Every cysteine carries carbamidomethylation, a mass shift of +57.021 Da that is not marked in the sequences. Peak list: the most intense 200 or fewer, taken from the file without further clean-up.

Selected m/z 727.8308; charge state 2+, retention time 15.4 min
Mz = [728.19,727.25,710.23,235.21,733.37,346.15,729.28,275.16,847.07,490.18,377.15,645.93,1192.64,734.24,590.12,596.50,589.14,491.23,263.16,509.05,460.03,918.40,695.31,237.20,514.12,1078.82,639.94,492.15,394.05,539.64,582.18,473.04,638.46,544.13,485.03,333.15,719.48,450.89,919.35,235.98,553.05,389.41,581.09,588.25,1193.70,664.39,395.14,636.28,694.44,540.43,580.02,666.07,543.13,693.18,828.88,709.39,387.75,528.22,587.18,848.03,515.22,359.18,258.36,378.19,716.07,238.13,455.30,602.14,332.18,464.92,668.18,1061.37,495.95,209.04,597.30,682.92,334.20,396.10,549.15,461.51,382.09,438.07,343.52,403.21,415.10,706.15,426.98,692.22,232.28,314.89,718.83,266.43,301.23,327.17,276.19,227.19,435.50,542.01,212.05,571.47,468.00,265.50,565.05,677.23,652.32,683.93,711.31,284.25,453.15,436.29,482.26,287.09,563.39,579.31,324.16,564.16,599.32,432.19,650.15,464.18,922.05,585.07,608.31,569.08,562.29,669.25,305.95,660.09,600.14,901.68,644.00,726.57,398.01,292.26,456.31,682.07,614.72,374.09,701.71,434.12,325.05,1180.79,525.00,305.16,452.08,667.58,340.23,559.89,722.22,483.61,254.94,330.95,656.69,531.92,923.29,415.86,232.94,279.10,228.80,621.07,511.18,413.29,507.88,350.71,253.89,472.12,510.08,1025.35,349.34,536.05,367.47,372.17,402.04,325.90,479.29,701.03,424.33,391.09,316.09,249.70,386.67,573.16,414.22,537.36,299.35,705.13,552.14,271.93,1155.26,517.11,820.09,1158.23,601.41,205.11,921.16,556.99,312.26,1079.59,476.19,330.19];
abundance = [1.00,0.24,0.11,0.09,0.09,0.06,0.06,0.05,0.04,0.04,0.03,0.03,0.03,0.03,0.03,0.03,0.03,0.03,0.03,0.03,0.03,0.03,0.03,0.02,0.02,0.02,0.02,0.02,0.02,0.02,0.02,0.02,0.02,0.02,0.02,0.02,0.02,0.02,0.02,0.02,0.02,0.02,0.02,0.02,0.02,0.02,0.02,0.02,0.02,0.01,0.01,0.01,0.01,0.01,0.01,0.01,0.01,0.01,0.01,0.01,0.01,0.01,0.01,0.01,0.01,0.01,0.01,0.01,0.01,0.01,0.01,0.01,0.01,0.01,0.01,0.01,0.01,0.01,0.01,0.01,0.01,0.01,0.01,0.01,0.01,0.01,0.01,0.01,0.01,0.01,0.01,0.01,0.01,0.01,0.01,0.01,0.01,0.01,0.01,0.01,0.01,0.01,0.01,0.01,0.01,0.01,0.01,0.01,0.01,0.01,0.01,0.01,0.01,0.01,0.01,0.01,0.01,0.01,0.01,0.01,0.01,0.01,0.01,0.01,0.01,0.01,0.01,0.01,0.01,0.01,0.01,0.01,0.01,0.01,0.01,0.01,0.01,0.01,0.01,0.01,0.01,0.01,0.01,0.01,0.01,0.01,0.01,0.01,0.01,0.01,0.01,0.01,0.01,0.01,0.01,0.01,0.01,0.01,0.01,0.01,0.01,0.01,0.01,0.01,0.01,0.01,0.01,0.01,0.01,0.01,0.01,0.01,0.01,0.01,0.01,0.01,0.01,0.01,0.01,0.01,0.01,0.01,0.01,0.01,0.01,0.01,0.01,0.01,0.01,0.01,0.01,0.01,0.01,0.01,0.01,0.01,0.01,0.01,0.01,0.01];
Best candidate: YVNCANPSCNKK (confidence 99%)
Modified residues: only the fixed ones
Elemental formula: C59H95N19O20S2
Mass error: +1.9 ppm
Taxon: Bacillus subtilis
Ion assignments:
235.21	a2+
263.16	b2+
275.16	y2+
359.18	b3-H2O+
372.17	y3-NH3+
377.15	b3+
378.19	b3+ M+1
590.12	b5-H2O+
608.31	b5+
636.28	y5+
718.83	precursor-H2O++
722.22	b6+
733.37	y6+
734.24	y6+ M+1
918.40	y8+
919.35	y8+ M+1
1192.64	y10+
1193.70	y10+ M+1

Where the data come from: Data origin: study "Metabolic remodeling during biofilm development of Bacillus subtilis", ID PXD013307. Sampled organism(s): Bacillus subtilis subsp. subtilis NCIB 3610 = ATCC 6051 = DSM 10. The sample: strain: NCIB 3610; material: pellicle biofilm cells; time: 32 h. Proteins were cut into peptides with trypsin. Fragmentation by HCD. Fragment tolerance: 0.5 m/z.